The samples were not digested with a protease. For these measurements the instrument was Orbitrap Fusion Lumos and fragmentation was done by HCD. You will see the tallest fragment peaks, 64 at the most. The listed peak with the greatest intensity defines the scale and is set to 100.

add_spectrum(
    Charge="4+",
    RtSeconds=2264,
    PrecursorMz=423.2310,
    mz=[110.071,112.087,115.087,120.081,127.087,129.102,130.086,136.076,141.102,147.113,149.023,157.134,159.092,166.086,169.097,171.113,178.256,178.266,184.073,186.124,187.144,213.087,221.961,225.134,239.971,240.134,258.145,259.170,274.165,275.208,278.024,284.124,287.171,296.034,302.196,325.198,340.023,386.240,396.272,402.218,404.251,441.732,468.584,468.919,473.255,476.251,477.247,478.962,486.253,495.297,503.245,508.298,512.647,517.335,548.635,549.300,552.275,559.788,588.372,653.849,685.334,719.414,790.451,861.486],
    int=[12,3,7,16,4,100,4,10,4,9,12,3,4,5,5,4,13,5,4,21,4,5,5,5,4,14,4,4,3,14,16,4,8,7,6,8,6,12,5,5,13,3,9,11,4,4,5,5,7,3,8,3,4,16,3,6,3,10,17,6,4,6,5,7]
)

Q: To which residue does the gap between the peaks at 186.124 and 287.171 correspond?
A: The separation is 101.047, consistent with threonine (T) at residue mass 101.048.

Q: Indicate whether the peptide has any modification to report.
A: No, none to report.

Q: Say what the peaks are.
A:
129.10,y1-18
130.09,y1-17
147.11,y1
169.10,b2-17
186.12,b2
259.17,y4^2
275.21,y2
284.12,internal PDA
287.17,b3
386.24,y3-18
402.22,internal AMKA
404.25,y3
441.73,b9-18^2
468.58,y13^3
468.92,y13^3 isotope
477.25,b10-18^2
486.25,b10^2
495.30,y9^2
517.34,y4
552.28,b6-18
588.37,y5
653.85,y12^2
719.41,y6
790.45,y7
861.49,y8

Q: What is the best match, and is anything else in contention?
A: GKTPDAMKAAMALEKK (0.99)

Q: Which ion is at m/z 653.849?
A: Ion y12^2 is the peak at m/z 653.849: the last 12 residues (DAMKAAMALEKK), charge 2+.